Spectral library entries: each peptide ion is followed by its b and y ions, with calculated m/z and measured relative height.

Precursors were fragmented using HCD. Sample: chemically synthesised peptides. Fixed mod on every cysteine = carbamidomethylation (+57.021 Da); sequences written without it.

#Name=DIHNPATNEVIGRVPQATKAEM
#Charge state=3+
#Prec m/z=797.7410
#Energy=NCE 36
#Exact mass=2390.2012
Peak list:
150.058 ... 7 y1
229.118 ... 3 b2
279.101 ... 2 y2
350.138 ... 1 y3
366.177 ... 100 b3
375.182 ... 2 b7²⁺
478.233 ... 13 y4
480.220 ... 48 b4
496.725 ... 3 b9²⁺
577.273 ... 2 b5
579.281 ... 6 y5
648.310 ... 4 b6
650.318 ... 5 y6
650.856 ... 1 y12²⁺
700.390 ... 2 y13²⁺
709.363 ... 5 b13²⁺
749.358 ... 2 b7
758.897 ... 3 b14²⁺
807.423 ... 2 b15²⁺
821.933 ... 2 y15²⁺
863.401 ... 4 b8
871.453 ... 3 b16²⁺
872.457 ... 3 y16²⁺
875.429 ... 8 y8
906.971 ... 3 b17²⁺
907.975 ... 3 y17²⁺
956.501 ... 13 y18²⁺
957.495 ... 8 b18²⁺
974.498 ... 1 y9
992.443 ... 5 b9
1013.523 ... 5 y19²⁺
1021.543 ... 2 b19²⁺
1091.512 ... 2 b10
1130.599 ... 2 y10
1187.620 ... 6 y11
1300.704 ... 5 y12
1399.773 ... 2 y13
1417.718 ... 2 b13

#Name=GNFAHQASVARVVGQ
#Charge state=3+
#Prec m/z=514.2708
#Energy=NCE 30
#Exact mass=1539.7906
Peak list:
147.076 ... 100 y1
172.072 ... 19 b2
204.098 ... 29 y2
303.166 ... 4 y3
319.140 ... 7 b3
507.788 ... 5 y10²⁺
558.336 ... 12 y5
570.289 ... 27 b11²⁺
576.318 ... 20 y11²⁺
611.836 ... 27 y12²⁺
619.823 ... 25 b12²⁺
629.373 ... 68 y6
669.357 ... 34 b13²⁺
685.370 ... 30 y13²⁺
697.868 ... 38 b14²⁺
728.441 ... 23 y7
813.364 ... 8 b8
815.473 ... 25 y8
886.510 ... 13 y9
1014.569 ... 9 y10